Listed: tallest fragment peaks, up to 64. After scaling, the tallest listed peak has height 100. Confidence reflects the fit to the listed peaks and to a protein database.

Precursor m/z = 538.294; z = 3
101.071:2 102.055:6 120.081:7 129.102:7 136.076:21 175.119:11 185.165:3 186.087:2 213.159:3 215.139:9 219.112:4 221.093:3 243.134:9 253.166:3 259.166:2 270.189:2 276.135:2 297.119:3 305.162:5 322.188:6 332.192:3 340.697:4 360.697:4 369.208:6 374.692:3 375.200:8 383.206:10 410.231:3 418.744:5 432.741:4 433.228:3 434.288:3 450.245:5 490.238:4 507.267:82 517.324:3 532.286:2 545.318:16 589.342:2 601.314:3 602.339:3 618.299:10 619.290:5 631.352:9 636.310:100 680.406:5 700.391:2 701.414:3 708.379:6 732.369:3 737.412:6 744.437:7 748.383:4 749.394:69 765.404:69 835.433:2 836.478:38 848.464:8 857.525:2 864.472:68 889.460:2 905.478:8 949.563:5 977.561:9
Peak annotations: 175.119 [y1], 322.188 [y2], 450.245 [y3], 507.267 [y4], 636.310 [y5], 749.394 [y6], 375.200 [y6 2+], 848.464 [y7], 905.478 [y8], 270.189 [b2], 545.318 [b4], 708.379 [b5], 765.404 [b6], 383.206 [b6 2+], 864.472 [b7], 432.741 [b7 2+], 977.561 [b8], 305.162 [y2-NH3], 490.238 [y4-NH3], 618.299 [y5-H2O], 732.369 [y6-NH3], 253.166 [b2-NH3], 748.383 [b6-NH3], 374.692 [b6-NH3 2+], 517.324 [a4], 737.412 [a6], 836.478 [a7], 949.563 [a8], 532.286 [p-H2O 3+], 185.165 [internal-VL-CO], 186.087 [internal-GQ], 213.159 [internal-VL], 215.139 [internal-LE-CO], 221.093 [internal-YG], 243.134 [internal-LE], 276.135 [internal-FQ], 101.071 [imm Q], 102.055 [imm E], 120.081 [imm F], 136.076 [imm Y]
Putative peptide: LRFQYGVLEGQFR
Assignment confidence: almost certain
PTMs: none
Chemical formula: C75H113N21O19
Calculated mass: 1611.8522 Da
Bonds covered: 10 of 12
Protein: Small ribosomal subunit protein uS4 (rpsD, B2UNG3)
Residues: 58-70
Residues whose order the peaks leave open: L1-R2, F3-Q4

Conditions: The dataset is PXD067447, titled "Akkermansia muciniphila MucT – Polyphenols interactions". The sample was sourced from Akkermansia muciniphila ATCC BAA-835. Sample details: strain: MucT (ATCC BAA-835); material: cells; medium: basal medium; treatment: vehicle control; time: 12 h. The digestion used trypsin. MS/MS on Orbitrap Exploris 480, fragmentation by HCD.